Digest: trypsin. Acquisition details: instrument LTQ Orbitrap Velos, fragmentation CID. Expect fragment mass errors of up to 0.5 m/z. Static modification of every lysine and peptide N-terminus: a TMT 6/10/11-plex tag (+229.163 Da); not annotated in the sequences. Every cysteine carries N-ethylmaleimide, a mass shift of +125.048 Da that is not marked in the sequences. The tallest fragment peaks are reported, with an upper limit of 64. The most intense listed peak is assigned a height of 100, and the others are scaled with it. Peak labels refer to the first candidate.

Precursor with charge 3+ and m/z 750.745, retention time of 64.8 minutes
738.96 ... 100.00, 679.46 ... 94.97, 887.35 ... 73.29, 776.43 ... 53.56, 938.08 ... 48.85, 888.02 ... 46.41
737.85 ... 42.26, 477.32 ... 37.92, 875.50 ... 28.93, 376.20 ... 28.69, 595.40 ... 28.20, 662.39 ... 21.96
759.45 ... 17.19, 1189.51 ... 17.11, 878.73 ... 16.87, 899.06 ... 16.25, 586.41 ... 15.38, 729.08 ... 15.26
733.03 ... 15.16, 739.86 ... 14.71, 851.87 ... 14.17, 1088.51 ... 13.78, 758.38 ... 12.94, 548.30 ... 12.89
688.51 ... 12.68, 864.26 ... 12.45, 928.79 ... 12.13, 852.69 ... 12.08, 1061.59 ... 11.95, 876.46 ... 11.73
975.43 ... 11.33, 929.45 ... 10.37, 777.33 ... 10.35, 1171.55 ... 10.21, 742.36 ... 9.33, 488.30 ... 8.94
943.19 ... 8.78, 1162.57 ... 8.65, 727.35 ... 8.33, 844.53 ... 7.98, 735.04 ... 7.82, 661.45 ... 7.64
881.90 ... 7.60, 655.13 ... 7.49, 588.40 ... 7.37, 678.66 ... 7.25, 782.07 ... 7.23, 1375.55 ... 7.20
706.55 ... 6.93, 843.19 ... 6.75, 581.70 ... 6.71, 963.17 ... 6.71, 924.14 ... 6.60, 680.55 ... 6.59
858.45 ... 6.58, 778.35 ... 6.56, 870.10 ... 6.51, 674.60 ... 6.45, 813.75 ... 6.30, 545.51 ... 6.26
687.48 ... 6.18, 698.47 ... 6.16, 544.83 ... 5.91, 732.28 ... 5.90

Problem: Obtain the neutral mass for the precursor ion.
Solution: 2249.213 Da, the result of (m/z minus 1.00728) times 3.

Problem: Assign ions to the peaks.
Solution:
y1+	376.20
y2+	477.32
b9++	488.30
b10++	544.83
y3+	548.30
y8++	581.70
b11-H2O++	586.41
b4+	588.40
b11++	595.40
y4+	662.39
b12-H2O++	679.46
b12++	688.51
b13-H2O++	729.08
b6+	732.28
b13++	737.85
y5-H2O+	758.38
y5+	776.43
y5+ M+1	777.33
b15++	851.87
y6+	875.50
b16++	887.35
y16++	924.14
b17++	938.08
b9+	975.43
y7+	1061.59
b10+	1088.51
y8+	1162.57
b11-H2O+	1171.55
b11+	1189.51
b12+	1375.55

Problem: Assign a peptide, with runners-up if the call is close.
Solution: SSLAGSDGALTWVNNATK (prob. 99%)